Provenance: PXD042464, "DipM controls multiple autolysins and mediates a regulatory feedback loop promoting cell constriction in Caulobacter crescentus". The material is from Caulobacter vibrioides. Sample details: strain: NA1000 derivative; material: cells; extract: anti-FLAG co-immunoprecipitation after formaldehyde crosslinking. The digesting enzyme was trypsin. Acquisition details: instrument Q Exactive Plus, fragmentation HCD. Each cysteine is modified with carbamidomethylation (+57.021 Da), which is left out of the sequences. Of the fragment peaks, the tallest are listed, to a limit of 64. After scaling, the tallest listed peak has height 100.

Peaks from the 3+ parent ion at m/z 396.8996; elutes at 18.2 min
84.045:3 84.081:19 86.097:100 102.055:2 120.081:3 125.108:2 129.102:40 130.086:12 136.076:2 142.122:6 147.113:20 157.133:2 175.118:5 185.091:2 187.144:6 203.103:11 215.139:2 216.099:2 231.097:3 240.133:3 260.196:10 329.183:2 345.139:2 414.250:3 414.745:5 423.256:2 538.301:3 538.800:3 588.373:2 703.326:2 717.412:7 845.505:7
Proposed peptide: LTEKETNILK
Est. probability: 99%
Elemental formula: C52H93N13O18 | Precursor error: +0.7 ppm | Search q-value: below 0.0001 | Species: Caulobacter vibrioides | Precursor neutral mass: 1187.677 Da | Residues the ladder does not order: T6-N7
Fragment matches:
ion	m/z
imm. L/I	86.097
y1-H2O	129.102
y1	147.113
imm. K-NH3	84.081
y1-NH3	130.086
TE-CO internal	203.103
y2	260.196
y6	717.412
y7	845.505
y3(2+)	187.144
y7-NH3(2+)	414.745
imm. E-H2O	84.045
TE internal	231.097
y9(2+)+i	538.800
y7-H2O(2+)	414.250
y9(2+)	538.301
y5	588.373
imm. E	102.055
TN internal	216.099
b2	215.139
y7(2+)	423.256
ETN internal	345.139
TNI internal	329.183